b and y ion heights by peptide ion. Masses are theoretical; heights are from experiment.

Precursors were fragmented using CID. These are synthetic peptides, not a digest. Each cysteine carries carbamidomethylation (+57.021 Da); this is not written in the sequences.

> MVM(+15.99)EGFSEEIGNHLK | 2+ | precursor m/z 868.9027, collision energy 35
378.15 91 (b3)
397.26 68 (y3)
507.19 68 (b4)
511.30 114 (y4)
564.22 68 (b5)
568.32 477 (y5)
615.81 23 (y11 2+)
680.33 114 (y12 2+)
681.40 364 (y6)
711.28 159 (b6)
739.31 68 (b13 2+)
753.85 1000 (y13 2+)
795.85 91 (b14 2+)
798.32 68 (b7)
803.38 136 (y14 2+)
810.45 273 (y7)
927.36 45 (b8)
939.49 250 (y8)
1026.52 818 (y9)
1056.40 159 (b9)
1169.49 182 (b10)
1173.59 295 (y10)
1226.51 45 (b11)
1230.61 523 (y11)
1340.55 45 (b12)
1359.65 409 (y12)
1477.61 114 (b13)
1506.69 68 (y13)
1590.69 68 (b14)

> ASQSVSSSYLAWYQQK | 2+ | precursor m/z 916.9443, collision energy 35
275.17 40 (y2)
374.17 10 (b4)
403.23 120 (y3)
473.24 80 (b5)
560.27 30 (b6)
566.29 980 (y4)
593.80 20 (y9 2+)
637.31 10 (y10 2+)
647.30 80 (b7)
680.83 20 (y11 2+)
730.36 20 (y12 2+)
734.33 40 (b8)
752.37 1000 (y5)
773.88 30 (y13 2+)
823.41 740 (y6)
837.91 130 (y14 2+)
897.39 100 (b9)
936.49 420 (y7)
1010.48 200 (b10)
1081.52 330 (b11)
1099.56 240 (y8)
1186.59 270 (y9)
1267.60 470 (b12)
1273.62 240 (y10)
1360.65 670 (y11)
1430.66 300 (b13)
1459.72 50 (y12)
1546.75 40 (y13)
1558.72 50 (b14)
1686.78 50 (b15)

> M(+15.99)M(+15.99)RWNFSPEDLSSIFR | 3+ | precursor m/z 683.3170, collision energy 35
322.19 50 (y2)
376.15 50 (b5 2+)
419.23 10 (y7 2+)
435.27 110 (y3)
449.69 170 (b6 2+)
451.18 40 (b3)
483.75 20 (y8 2+)
493.20 370 (b7 2+)
522.30 160 (y4)
532.27 1000 (y9 2+)
541.73 70 (b8 2+)
575.79 200 (y10 2+)
606.25 130 (b9 2+)
609.34 320 (y5)
637.26 50 (b4)
649.32 50 (y11 2+)
663.77 310 (b10 2+)
706.35 60 (y12 2+)
720.31 200 (b11 2+)
722.42 110 (y6)
751.30 80 (b5)
763.82 180 (b12 2+)
799.39 30 (y13 2+)
807.34 30 (b13 2+)
837.45 140 (y7)
863.88 40 (b14 2+)
877.44 40 (y14 2+)
898.37 130 (b6)
937.42 60 (b15 2+)
950.95 30 (y15 2+)
966.49 70 (y8)
985.40 410 (b7)
1063.54 470 (y9)
1150.57 70 (y10)

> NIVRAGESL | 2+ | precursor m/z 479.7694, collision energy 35
219.13 70 (y2)
228.13 280 (b2)
327.20 80 (b3)
348.18 20 (y3)
405.20 30 (y4)
414.22 100 (b8 2+)
422.75 30 (y8 2+)
554.34 20 (b5)
611.36 30 (b6)
632.34 160 (y6)
731.40 1000 (y7)
740.40 110 (b7)
827.44 40 (b8)

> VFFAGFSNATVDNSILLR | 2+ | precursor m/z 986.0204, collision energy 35
288.20 30 (y2)
394.21 60 (b3)
401.29 430 (y3)
465.25 60 (b4)
514.37 130 (y4)
515.80 20 (y9 2+)
522.27 70 (b5)
551.32 10 (y10 2+)
601.40 140 (y5)
651.85 30 (y12 2+)
669.34 200 (b6)
715.45 280 (y6)
725.39 40 (y13 2+)
753.90 30 (y14 2+)
756.37 110 (b7)
789.42 200 (y15 2+)
830.47 1000 (y7)
862.95 450 (y16 2+)
870.41 120 (b8)
929.54 380 (y8)
936.49 20 (y17 2+)
941.45 350 (b9)
1030.59 570 (y9)
1042.50 110 (b10)
1101.63 330 (y10)
1141.57 260 (b11)
1215.67 290 (y11)
1256.59 120 (b12)
1302.70 560 (y12)
1370.64 40 (b13)
1449.77 170 (y13)
1457.67 70 (b14)
1506.79 260 (y14)
1570.75 180 (b15)
1577.83 70 (y15)
1683.84 80 (b16)
1724.90 20 (y16)
1796.92 90 (b17)

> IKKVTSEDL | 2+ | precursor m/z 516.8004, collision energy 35
242.19 90 (b2)
247.13 80 (y2)
370.28 40 (b3)
376.17 20 (y3)
393.74 50 (b7 2+)
451.25 1000 (b8 2+)
460.26 480 (y8 2+)
463.20 50 (y4)
469.35 160 (b4)
564.25 80 (y5)
570.40 120 (b5)
657.43 30 (b6)
663.32 50 (y6)
786.47 140 (b7)
791.41 430 (y7)
901.50 80 (b8)
919.51 60 (y8)

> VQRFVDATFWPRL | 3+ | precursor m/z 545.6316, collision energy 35
228.13 20 (b2)
286.17 80 (y4 2+)
288.20 40 (y2)
315.69 60 (b5 2+)
359.71 180 (y5 2+)
373.20 70 (b6 2+)
384.24 20 (b3)
385.26 690 (y3)
408.72 60 (b7 2+)
410.23 100 (y6 2+)
445.75 90 (y7 2+)
459.25 320 (b8 2+)
503.26 60 (y8 2+)
531.30 60 (b4)
532.78 170 (b9 2+)
552.80 20 (y9 2+)
571.34 1000 (y4)
625.82 390 (b10 2+)
630.37 60 (b5)
674.35 20 (b11 2+)
704.38 70 (y11 2+)
718.40 440 (y5)
745.40 80 (b6)
752.40 80 (b12 2+)
768.41 20 (y12 2+)
816.44 80 (b7)
819.45 90 (y6)
890.49 20 (y7)
917.48 140 (b8)
1005.52 20 (y8)
1064.55 80 (b9)

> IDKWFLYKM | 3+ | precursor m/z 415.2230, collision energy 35
150.06 20 (y1)
221.11 20 (y3 2+)
229.12 30 (b2)
278.15 90 (y2)
345.68 50 (b5 2+)
351.19 40 (y5 2+)
357.21 30 (b3)
402.23 90 (b6 2+)
441.22 260 (y3)
508.28 210 (y7 2+)
543.29 30 (b4)
547.81 50 (b8 2+)
554.30 150 (y4)
565.79 1000 (y8 2+)
690.36 70 (b5)
701.37 20 (y5)
887.45 20 (y6)

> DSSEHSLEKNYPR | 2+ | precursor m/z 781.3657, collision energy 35
272.17 70 (y2)
435.24 90 (y3)
503.77 30 (y8 2+)
549.28 170 (y4)
556.20 130 (b5)
572.30 460 (y9 2+)
636.82 70 (y10 2+)
643.23 120 (b6)
677.37 390 (y5)
680.34 140 (y11 2+)
723.85 1000 (y12 2+)
756.32 70 (b7)
806.42 270 (y6)
885.36 220 (b8)
919.50 270 (y7)
1006.53 590 (y8)
1013.45 60 (b9)
1127.50 20 (b10)
1143.59 130 (y9)
1272.63 30 (y10)
1290.56 80 (b11)